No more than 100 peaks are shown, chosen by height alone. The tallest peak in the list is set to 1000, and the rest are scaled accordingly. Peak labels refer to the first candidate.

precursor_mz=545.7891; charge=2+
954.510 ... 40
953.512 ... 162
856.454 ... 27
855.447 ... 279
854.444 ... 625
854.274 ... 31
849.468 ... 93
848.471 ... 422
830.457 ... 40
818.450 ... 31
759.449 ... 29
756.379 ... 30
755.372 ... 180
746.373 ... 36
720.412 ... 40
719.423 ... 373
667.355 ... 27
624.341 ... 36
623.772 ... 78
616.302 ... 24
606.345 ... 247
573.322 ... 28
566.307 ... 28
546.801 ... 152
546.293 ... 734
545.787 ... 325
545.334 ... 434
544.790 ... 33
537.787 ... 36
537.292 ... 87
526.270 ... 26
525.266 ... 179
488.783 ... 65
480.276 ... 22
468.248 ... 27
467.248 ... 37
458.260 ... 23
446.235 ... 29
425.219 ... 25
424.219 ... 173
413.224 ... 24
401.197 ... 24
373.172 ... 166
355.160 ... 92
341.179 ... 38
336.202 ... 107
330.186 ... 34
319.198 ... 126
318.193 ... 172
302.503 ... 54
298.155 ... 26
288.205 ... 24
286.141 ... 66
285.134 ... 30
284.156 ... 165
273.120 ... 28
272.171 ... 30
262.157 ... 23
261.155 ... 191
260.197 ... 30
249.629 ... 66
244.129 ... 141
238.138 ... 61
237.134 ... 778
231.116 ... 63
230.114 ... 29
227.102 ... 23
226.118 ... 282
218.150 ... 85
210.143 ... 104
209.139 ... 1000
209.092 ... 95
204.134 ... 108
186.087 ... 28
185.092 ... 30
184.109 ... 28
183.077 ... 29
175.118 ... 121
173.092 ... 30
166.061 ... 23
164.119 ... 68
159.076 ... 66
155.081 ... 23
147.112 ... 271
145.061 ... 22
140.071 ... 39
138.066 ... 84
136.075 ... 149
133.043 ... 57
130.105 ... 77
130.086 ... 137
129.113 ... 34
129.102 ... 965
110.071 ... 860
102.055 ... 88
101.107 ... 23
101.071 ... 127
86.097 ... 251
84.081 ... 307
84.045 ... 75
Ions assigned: 209.139 (a2) | 129.102 (y1-18) | 110.071 (imm H) | 237.134 (b2) | 854.444 (y8) | 545.787 (parent^2) | 84.081 (imm K-17) | 855.447 (y8 iso1) | 147.112 (y1) | 261.155 (y3) | 755.372 (y7) | 525.266 (y5) | 424.219 (y4) | 318.193 (b3-18) | 953.512 (y9) | 136.075 (imm Y) | 244.129 (y3-17) | 130.086 (y1-17) | 204.134 (y2) | 336.202 (b3) | 210.143 (a2 iso1) | 130.105 (y1-18 iso1) | 231.116 (internal VM) | 238.138 (b2 iso1) | 954.510 (y9 iso1) | 467.248 (b4) | 624.341 (y6) | 330.186 (internal VVM) | 756.379 (y7 iso1) | 566.307 (b5) | 856.454 (y8 iso2) | 667.355 (b6) | 526.270 (y5 iso1) | 425.219 (y4 iso1) | 262.157 (y3 iso1) | 101.107 (imm K)
ID: HVVMVTYGGK
Assignment confidence: very high
Other candidates: none in contention
Formula: C49H79N13O13S
Calculated monoisotopic mass: 1089.5641 Da
Error: -0.4 ppm
Backbone bonds with an ion: 9 of 9
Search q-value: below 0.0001
Stretches of unproven order: none
Probably mixed in: DKELSSLTAK, charge 2, m/z 546.30; its peaks: 218.150 (y2) | 319.198 (y3) | 373.172 (b3) | 606.345 (y6) | 848.471 (y8)

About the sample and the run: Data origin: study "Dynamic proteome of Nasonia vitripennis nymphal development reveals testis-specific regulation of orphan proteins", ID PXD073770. The biological material was derived from Nasonia vitripennis. Peptides were generated by digestion with trypsin. Tandem mass spectra were obtained on Q Exactive HF.